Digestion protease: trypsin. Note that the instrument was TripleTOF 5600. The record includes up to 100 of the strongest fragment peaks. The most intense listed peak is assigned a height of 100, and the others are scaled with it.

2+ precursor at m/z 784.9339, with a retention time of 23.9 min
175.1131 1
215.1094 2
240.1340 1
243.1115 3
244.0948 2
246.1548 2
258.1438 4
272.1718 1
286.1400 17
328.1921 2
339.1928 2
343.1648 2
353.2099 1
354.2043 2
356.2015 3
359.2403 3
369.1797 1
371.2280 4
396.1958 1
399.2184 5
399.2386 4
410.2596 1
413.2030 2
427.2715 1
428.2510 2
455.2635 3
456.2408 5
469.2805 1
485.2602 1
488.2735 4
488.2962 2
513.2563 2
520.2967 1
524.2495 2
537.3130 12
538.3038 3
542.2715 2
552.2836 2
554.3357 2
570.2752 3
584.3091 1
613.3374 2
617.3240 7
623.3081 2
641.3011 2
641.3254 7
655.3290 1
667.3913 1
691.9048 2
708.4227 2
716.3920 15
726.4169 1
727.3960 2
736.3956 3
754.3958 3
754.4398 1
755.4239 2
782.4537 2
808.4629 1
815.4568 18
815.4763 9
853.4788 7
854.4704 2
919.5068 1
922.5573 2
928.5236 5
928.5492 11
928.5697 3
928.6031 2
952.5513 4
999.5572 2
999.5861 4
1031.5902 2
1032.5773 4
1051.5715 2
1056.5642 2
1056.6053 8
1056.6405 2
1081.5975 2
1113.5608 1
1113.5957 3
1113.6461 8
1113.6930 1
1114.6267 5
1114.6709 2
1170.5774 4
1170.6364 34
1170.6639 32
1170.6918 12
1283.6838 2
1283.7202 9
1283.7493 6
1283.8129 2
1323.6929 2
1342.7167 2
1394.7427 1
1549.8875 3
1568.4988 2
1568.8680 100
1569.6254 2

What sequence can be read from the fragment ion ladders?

At charge 2+, a precursor m/z of 784.9339 gives a neutral mass of 1567.853 Da.

y series, read from the C-terminus, starting from water plus a proton (19.018):
y1 175.1131: +156.0953 = R
y2 246.1548: +71.0417 = A
y3 359.2403: +113.0855 = L/I
y4 488.2735: +129.0332 = E
y5 617.3240: +129.0505 = E
y6 716.3920: +99.0680 = V
y7 815.4568: +99.0648 = V
y8 928.5492: +113.0924 = L/I
y9 999.5861: +71.0369 = A
y10 1056.6053: +57.0192 = G
y11 1113.6461: +57.0408 = G
The whole peptide (MH+) lies 455.21 above the last y ion, matching a gap of unknown composition

Stepping through the b ions from the N-terminus, beginning from a proton (1.007):
b? 286.1400: +285.1327 = a gap consistent with E + R, or V + W
b? 399.2184: +113.0784 = L/I
b? 456.2408: +57.0224 = G
b? 513.2563: +57.0155 = G
b? 570.2752: +57.0189 = G
b? 641.3254: +71.0502 = A
b? 754.3958: +113.0704 = L/I
b? 853.4788: +99.0830 = V
b? 952.5513: +99.0725 = V
b? 1081.5975: +129.0462 = E
b? 1394.7427: +313.1452 = a gap of unknown composition
From the last b ion up to MH+ less water: 156.11 = R

Sequence with mass gaps: [gap 285.1327]LGGGALVVEELAR. Any L could be I.

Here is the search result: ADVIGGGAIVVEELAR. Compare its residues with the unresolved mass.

ADV accounts for the 285.1327 gap (calc. 285.132).
Peptide mass: 1567.857 Da (calculated).

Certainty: 0.99
Ion assignments: 175.1131 = y1, 246.1548 = y2, 359.2403 = y3, 488.2735 = y4, 617.3240 = y5, 716.3920 = y6, 815.4568 = y7, 928.5492 = y8, 999.5861 = y9, 1056.6053 = y10, 1113.6461 = y11, 1170.6364 = y12, 1283.7202 = y13, 691.9048 = y14^2+, 286.1400 = b3, 399.2184 = b4, 456.2408 = b5, 513.2563 = b6, 570.2752 = b7, 641.3254 = b8, 754.3958 = b9, 853.4788 = b10, 952.5513 = b11, 1081.5975 = b12, 1323.6929 = b14, 1394.7427 = b15, 520.2967 = y10-17^2+, 552.2836 = b7-18, 623.3081 = b8-18, 736.3956 = b9-18, 258.1438 = a3, 371.2280 = a4, 428.2510 = a5, 613.3374 = a8, 726.4169 = a9, 1568.8680 = precursor, 243.1115 = internal GGGA, 854.4704 = b10 isotope